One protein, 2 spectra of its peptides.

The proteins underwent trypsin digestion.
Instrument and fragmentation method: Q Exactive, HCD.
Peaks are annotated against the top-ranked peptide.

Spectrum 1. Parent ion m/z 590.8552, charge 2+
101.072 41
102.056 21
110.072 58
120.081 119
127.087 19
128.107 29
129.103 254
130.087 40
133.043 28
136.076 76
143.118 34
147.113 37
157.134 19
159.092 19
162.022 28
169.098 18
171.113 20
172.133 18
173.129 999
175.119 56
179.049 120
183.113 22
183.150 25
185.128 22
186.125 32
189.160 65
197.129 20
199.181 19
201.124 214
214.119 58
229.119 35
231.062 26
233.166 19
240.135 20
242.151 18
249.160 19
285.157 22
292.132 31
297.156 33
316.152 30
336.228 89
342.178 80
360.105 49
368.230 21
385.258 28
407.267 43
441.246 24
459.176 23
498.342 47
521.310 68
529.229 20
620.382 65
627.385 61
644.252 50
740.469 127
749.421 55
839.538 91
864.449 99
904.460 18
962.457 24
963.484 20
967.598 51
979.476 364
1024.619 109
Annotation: 101.072 -> Q immonium, 102.056 -> E immonium, 129.103 -> a1, 175.119 -> y1, 186.125 -> a2, 214.119 -> b2, 285.157 -> internal GQV, 342.178 -> b3, 368.230 -> y3-NH3, 385.258 -> y3, 441.246 -> b4, 498.342 -> y4, 627.385 -> y5, 740.469 -> y6, 839.538 -> y7, 967.598 -> y8, 1024.619 -> y9
Top hit: (cam)-VGQVLELPLR
Reliability: 0.85

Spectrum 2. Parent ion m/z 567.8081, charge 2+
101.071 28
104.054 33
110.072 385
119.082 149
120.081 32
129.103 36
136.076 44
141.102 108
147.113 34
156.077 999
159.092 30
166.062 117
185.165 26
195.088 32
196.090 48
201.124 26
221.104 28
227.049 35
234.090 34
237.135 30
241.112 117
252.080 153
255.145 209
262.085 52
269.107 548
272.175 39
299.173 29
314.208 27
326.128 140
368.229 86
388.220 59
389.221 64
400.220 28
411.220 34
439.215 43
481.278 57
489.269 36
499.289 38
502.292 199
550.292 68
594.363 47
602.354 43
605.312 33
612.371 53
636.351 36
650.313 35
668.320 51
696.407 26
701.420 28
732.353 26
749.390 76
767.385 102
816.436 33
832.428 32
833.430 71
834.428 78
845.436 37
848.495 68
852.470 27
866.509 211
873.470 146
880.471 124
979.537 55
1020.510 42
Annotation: 101.071 -> Q immonium, 104.054 -> M immonium, 110.072 -> H immonium, 156.077 -> y1, 195.088 -> internal HG, 201.124 -> internal TV, 237.135 -> y2-H2O, 241.112 -> a2, 255.145 -> y2, 269.107 -> b2, 299.173 -> internal GLQ, 314.208 -> internal TVL, 326.128 -> b3, 368.229 -> y3, 400.220 -> internal GLQT, 411.220 -> a4, 439.215 -> b4, 502.292 -> y9 2+, 650.313 -> b6-H2O, 668.320 -> b6, 696.407 -> y6, 767.385 -> b7, 848.495 -> y8-H2O, 866.509 -> y8, 880.471 -> b8, 979.537 -> b9
Top hit: MHGLQTVLVH
Reliability: 0.99

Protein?
Nucleoporin 210 (NUP210, A0A8V1A6M1, Gallus gallus).